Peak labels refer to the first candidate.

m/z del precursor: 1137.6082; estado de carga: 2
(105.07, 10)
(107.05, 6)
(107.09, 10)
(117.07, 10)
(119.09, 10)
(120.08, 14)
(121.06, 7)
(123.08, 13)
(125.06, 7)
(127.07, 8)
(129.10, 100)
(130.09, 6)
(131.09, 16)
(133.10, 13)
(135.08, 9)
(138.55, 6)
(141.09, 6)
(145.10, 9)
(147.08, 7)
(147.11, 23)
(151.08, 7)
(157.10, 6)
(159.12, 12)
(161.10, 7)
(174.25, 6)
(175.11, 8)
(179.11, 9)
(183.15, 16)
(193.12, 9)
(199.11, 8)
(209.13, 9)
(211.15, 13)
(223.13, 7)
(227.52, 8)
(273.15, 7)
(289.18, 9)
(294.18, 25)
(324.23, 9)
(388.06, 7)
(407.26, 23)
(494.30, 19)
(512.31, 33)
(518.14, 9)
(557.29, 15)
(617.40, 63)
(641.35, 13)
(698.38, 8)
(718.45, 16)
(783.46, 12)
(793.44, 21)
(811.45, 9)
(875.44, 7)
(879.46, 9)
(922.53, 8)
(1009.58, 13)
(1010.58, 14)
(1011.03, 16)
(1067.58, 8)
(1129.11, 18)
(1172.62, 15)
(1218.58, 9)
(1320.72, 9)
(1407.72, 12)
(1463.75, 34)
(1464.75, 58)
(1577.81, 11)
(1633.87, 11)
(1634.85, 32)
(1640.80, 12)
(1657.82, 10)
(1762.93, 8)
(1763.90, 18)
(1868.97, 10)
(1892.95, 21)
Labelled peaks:
120.08 F immonium
129.10 y1-H2O
130.09 y1-NH3
147.11 y1
294.18 y2
324.23 internal-PIL
407.26 y3
494.30 b4-H2O
512.31 b4
617.40 y5
641.35 b5
698.38 b6
718.45 y6
793.44 b7-H2O
811.45 b7
922.53 y8
1009.58 y9
1010.58 y9 isotope
1129.11 precursor-NH3++
1172.62 y10
1463.75 y13
1464.75 y13 isotope
1633.87 y15
1640.80 b15-NH3
1657.82 b15
1762.93 y16
Top hit: [Formyl]-ILKEEGIGSFYSGFTPILFK (85%); none of these (15%)
Modified residues: formylation on the N-terminus
Precursor mass error: +1.5 ppm
Cleavages seen: 12 of 19
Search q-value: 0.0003
Observed mass: 2273.202 Da

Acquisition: The sample was taken from Saccharomyces cerevisiae. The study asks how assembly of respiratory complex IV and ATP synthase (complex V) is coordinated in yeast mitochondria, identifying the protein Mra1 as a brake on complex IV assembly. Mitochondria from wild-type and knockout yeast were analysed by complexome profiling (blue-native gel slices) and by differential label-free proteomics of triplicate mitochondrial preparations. Recorded for this sample: material: mitochondria. The digestion used trypsin. Instrument for these spectra: Orbitrap Exploris 480.